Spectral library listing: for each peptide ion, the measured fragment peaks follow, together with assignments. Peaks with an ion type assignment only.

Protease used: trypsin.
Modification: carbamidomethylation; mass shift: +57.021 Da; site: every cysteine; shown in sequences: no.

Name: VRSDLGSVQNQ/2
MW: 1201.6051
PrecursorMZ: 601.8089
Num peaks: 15
84.044 75 immonium Q-NH3
86.096 25 immonium L/I
101.071 59 immonium Q
130.050 21 y1-NH3+
147.076 78 y1+
243.108 19 y2-H2O+
244.092 60 y2-NH3+
261.119 88 y2+
458.232 26 b4+
571.316 17 b5+
697.361 43 b7-H2O+
715.369 96 b7+
786.441 61 a8+
814.441 100 b8+
942.494 65 b9+
Assignment confidence: 99%